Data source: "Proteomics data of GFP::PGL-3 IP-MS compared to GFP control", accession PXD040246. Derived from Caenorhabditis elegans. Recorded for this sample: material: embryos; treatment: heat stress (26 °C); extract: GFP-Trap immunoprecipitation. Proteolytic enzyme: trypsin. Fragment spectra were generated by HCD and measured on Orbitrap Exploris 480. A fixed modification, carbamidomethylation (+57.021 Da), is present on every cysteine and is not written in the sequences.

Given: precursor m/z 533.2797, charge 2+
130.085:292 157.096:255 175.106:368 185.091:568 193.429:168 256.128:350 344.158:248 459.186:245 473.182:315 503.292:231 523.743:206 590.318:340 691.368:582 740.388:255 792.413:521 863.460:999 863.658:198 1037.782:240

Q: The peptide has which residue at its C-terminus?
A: Residue: arginine (R).

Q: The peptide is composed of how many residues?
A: Residues: 11.

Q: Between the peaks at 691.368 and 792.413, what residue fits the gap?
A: Subtraction gives 101.045, which matches the residue mass of threonine (T) (101.048).

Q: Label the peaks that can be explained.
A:
m/z 503.292: y5
m/z 590.318: y6
m/z 691.368: y7
m/z 792.413: y8
m/z 863.460: y9
m/z 185.091: b2-H2O
m/z 256.128: b3-H2O
m/z 175.106: a2

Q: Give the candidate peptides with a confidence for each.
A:
* TTATTSSAAVR [0.99]

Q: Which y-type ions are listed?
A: y5, y6, y7, y8 and y9.